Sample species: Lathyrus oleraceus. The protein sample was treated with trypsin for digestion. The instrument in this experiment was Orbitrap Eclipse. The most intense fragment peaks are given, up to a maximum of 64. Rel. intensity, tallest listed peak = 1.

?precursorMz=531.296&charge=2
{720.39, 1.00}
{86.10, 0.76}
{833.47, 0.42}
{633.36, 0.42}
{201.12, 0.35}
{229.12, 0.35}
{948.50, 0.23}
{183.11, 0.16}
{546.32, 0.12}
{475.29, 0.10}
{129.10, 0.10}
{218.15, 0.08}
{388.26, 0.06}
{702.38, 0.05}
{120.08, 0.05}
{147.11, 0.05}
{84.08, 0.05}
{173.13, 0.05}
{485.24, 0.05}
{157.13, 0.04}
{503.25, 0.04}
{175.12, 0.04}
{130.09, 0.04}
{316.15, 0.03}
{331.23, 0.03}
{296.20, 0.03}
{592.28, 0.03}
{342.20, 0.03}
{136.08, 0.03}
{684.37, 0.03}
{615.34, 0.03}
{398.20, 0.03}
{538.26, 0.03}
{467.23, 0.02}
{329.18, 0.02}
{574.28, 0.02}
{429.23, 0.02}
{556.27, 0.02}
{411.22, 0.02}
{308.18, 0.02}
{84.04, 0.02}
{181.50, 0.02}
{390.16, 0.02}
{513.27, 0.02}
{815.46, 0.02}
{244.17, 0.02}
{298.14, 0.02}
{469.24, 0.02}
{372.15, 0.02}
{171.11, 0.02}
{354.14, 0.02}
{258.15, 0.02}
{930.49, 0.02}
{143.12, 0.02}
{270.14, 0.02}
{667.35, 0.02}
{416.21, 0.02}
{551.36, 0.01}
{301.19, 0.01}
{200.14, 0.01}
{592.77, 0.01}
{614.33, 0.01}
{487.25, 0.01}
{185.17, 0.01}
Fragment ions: imm K-NH3 84.08 | imm L/I 86.10 | y1-H2O 129.10 | y1-NH3 130.09 | internal GL-CO 143.12 | y1 147.11 | internal GL 171.11 | y2-H2O 200.14 | a2 201.12 | y2 218.15 | b2 229.12 | internal SGL 258.15 | internal DIS-H2O 298.14 | y7-H2O²⁺ 308.18 | internal DIS 316.15 | internal ASGL 329.18 | y3 331.23 | b3 342.20 | y4 388.26 | b4-H2O 411.22 | b4 429.23 | y5 475.29 | y6 546.32 | y7 633.36 | y8-H2O 702.38 | y8 720.39 | y9-H2O 815.46 | y9 833.47 | y10-H2O 930.49 | y10 948.50
Candidate sequences: {"LDISSASGLAK": "secure"}
Mods: none | Chemical formula: C45H80N12O17 | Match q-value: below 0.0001 | Neutral mass: 1060.577 Da | Stretches of unproven order: none